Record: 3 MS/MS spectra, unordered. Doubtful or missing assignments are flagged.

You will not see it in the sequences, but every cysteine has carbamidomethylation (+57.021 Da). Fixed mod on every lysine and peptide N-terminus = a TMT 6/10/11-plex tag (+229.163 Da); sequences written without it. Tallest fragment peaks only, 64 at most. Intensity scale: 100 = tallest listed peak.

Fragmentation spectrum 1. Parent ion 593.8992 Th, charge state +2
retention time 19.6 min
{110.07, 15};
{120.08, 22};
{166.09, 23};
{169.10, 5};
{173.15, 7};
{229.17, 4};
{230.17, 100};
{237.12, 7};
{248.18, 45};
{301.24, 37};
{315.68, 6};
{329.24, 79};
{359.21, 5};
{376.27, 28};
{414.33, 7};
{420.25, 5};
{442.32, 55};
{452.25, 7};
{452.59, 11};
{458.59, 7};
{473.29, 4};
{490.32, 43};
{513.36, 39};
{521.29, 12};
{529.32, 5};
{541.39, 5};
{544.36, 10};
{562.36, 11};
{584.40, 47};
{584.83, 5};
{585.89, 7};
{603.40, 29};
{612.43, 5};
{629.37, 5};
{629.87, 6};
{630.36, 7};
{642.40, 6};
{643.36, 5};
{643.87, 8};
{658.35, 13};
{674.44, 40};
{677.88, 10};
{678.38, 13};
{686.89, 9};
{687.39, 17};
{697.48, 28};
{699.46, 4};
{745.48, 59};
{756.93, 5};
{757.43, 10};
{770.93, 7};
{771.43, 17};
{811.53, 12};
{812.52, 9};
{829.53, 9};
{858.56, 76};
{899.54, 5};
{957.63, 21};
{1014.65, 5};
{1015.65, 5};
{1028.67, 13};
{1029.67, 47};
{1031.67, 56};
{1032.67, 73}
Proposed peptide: VIAAINK
Confidence: secure
Other possibilities: none
Peak labels: 230.17: tag ion, 329.24: b1, 858.56: y6, 745.48: y5, 442.32: b2, 584.40: b4, 490.32: y2, 674.44: y4, 513.36: b3, 301.24: a1, 603.40: y3, 697.48: b5, 376.27: y1, 811.53: b6, 414.33: a2, 473.29: y2-NH3

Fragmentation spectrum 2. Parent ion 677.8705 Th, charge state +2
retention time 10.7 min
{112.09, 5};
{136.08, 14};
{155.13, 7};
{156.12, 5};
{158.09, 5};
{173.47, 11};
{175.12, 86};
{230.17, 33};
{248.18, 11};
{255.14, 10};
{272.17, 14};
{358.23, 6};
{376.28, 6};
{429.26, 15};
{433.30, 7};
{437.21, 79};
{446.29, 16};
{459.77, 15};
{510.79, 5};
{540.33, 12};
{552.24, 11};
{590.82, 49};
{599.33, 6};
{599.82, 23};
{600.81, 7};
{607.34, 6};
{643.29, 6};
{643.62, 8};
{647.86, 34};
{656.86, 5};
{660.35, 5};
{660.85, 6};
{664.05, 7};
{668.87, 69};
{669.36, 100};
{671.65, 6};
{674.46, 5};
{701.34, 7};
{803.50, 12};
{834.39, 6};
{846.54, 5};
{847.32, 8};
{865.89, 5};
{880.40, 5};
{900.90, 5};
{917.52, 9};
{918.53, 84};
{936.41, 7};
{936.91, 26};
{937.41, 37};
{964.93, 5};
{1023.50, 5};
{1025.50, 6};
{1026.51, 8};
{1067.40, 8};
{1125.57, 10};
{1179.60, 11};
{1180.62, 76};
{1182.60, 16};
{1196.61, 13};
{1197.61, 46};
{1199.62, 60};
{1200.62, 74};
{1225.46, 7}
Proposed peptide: SKEDFDR
Confidence: favoured
Other possibilities: none
Peak labels: 669.36: precursor-NH3^2, 175.12: y1, 918.53: b4, 437.21: y3, 1180.62: b6, 668.87: precursor-H2O^2, 590.82: b6^2, 230.17: tag ion, 459.77: b4^2, 803.50: b3, 552.24: y4, 112.09: R-NH3 immonium, 158.09: y1-NH3, 674.46: b2

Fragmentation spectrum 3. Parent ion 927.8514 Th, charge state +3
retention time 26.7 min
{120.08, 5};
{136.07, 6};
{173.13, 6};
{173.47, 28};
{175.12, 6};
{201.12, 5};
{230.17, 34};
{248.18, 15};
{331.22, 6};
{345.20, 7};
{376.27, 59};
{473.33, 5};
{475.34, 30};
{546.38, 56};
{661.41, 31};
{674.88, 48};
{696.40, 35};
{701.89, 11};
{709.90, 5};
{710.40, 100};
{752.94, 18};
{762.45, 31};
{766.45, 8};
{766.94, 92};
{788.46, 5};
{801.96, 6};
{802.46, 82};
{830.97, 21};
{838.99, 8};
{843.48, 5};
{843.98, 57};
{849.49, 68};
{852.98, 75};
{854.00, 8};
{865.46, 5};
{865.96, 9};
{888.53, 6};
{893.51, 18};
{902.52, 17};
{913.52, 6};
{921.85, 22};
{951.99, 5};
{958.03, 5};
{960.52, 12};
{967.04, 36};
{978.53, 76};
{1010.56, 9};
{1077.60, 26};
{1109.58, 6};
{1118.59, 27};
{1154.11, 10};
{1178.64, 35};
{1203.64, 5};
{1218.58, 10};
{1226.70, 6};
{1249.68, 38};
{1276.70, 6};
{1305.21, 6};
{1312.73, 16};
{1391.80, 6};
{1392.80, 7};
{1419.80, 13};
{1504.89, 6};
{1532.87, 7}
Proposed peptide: TFVRPIYAGNAIATVESTDAVK
Confidence: secure
Other possibilities: none
Peak labels: 710.40: b11^2, 766.94: b12^2, 802.46: b13^2, 978.53: y7, 852.98: b14^2, 849.49: y6, 376.27: y1, 843.98: b14-H2O^2, 546.38: y3, 674.88: b10^2, 1249.68: y10, 967.04: b16^2, 1178.64: y9, 230.17: tag ion, 762.45: y5, 661.41: y4, 475.34: y2, 1118.59: b19^2, 1077.60: y8, 921.85: precursor-H2O^3, 893.51: b15-H2O^2, 902.52: b15^2, 1419.80: b11, 960.52: y7-H2O, 701.89: b11-NH3^2, 1154.11: b20^2, 1010.56: b17^2, 1532.87: b12, 1392.80: a11+i, 1504.89: a12, 173.13: int(TV-CO), 1391.80: a11, 1109.58: b19-H2O^2, 331.22: b1, 136.07: Y immonium, 120.08: F immonium, 1203.64: b21^2, 958.03: b16-H2O^2, 201.12: int(TV)

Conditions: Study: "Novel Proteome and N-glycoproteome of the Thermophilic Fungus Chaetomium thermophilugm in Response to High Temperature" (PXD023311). Source species: Thermochaetoides thermophila. Sample conditions: strain: CGMCC 3.17990; material: mycelium; medium: CCM medium; time: 3 days growth; temperature: 30, 50 and 55 °C mixed in one TMT set; fraction: 8. The proteins underwent trypsin digestion. Instrument = Q Exactive Plus; fragmentation = HCD.